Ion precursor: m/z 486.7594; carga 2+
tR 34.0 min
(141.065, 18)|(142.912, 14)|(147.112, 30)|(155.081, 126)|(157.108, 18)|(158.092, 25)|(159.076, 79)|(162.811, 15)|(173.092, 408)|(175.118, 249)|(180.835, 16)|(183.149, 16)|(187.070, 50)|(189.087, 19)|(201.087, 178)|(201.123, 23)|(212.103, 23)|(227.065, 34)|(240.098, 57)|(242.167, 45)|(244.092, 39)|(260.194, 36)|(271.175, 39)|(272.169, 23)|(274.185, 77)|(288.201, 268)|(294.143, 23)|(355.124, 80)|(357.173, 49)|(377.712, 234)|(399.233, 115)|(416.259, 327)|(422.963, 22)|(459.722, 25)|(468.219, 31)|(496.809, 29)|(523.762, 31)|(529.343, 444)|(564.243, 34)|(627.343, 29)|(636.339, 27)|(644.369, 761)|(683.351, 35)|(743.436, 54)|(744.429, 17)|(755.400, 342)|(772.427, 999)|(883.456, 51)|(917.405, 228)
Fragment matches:
y1-H2O: 157.108
y1-NH3: 158.092
a2: 173.092
y1: 175.118
b2: 201.087
internal QD: 244.092
y2-NH3: 271.175
y2: 288.201
internal QDL: 357.173
y6-H2O++: 377.712
y3-NH3: 399.233
y3: 416.259
y4: 529.343
y5-NH3: 627.343
y5: 644.369
y6-NH3: 755.400
y6: 772.427
y7-H2O: 883.456
Putative peptide: AEQDLQLR (0.99)
Mods: none
Molecular formula: C40H69N13O15
Theoretical neutral mass: 971.5036 Da
Precursor error: +0.7 ppm
Explained intensity: 77%
Bond coverage: 6 of 7
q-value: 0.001
Order not shown by the fragments: A1-E2

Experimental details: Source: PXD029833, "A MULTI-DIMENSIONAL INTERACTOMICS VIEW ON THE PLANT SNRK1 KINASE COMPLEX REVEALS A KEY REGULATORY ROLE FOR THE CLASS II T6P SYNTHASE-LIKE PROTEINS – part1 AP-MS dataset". Sample origin: Arabidopsis thaliana. Protease used: trypsin.